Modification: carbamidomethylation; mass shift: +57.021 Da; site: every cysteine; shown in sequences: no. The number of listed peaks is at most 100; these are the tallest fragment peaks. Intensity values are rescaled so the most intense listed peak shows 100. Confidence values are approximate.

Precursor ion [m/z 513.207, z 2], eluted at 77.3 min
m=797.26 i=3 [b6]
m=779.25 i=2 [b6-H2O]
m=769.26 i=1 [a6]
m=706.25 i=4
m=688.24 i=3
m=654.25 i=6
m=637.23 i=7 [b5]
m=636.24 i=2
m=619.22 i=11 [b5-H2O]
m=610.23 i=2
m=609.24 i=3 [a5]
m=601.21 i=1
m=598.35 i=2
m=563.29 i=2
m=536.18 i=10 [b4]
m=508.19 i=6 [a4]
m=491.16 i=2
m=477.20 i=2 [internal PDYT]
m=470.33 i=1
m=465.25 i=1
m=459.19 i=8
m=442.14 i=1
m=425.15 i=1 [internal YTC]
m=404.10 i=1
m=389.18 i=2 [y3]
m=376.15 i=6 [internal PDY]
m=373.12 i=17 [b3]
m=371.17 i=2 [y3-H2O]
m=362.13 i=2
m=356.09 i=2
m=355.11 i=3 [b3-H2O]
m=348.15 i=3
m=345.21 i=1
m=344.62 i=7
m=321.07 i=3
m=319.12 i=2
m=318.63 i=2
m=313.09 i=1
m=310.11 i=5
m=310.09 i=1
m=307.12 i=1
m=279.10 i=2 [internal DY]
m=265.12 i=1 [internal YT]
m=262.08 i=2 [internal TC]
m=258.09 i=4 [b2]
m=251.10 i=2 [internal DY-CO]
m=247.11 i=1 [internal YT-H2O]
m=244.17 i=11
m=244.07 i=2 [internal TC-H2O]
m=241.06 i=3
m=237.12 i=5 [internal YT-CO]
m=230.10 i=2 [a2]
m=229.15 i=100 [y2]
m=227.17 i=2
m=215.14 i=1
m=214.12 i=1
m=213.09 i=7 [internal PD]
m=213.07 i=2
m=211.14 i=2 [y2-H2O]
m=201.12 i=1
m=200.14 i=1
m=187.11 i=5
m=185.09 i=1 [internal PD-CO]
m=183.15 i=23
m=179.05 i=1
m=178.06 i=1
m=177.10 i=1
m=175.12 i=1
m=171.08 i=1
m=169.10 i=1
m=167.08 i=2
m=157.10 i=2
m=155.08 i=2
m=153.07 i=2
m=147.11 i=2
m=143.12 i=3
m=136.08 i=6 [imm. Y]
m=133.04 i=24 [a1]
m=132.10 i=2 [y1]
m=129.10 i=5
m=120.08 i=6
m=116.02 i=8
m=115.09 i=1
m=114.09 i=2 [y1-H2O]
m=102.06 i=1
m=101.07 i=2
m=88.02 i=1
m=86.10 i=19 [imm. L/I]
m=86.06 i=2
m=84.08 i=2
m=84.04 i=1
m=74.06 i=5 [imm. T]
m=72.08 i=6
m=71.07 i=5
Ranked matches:
- CPDYTCPI (very high)
Modified residues: only the fixed ones
Molecular formula: C43H64N10O15S2
Explained intensity: 60%
Bonds covered: 6 of 7
Protein: Collagen alpha-1(VI) chain (COL6A1, P12109)
Specificity: one end was not made by the enzyme

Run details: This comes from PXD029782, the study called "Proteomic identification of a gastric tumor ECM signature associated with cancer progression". The sample was taken from Homo sapiens. Proteolysis: trypsin. Precursors were fragmented using HCD; instrument: Q Exactive.